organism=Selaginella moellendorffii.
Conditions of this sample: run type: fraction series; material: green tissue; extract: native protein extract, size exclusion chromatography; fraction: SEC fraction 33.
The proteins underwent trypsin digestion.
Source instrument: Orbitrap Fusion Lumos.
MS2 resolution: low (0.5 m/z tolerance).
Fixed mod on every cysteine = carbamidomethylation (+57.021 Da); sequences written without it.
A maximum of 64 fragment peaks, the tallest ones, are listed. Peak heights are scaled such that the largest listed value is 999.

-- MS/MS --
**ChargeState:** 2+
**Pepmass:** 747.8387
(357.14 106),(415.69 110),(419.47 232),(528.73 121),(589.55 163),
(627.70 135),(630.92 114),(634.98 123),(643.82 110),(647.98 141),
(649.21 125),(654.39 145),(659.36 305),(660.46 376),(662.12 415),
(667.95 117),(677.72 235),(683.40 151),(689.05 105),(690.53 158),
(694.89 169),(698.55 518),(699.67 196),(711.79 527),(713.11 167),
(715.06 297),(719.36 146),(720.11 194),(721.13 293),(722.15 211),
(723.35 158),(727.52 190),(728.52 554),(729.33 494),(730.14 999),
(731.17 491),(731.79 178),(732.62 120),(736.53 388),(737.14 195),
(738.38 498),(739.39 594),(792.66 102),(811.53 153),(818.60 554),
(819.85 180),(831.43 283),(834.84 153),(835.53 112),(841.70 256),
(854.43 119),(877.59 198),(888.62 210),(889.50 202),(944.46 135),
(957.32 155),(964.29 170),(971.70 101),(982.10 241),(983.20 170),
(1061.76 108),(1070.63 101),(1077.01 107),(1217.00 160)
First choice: EMNGNMSAAAVNASK, probability 90%
Modifications: none
Chemical formula: C58H99N19O23S2
Theoretical neutral mass: 1493.6603 Da
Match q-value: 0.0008
Protein's organism: Selaginella moellendorffii
Measured neutral mass: 1493.663 Da
Stretches of unproven order: M2-M6, S7-A8, A10-V11, N12-K15
Peak identities: y4 419.47, y6 589.55, y7 660.46, y9 818.60, y14^2 683.40, b8 835.53, b6-18 659.36, prec-18^2 738.38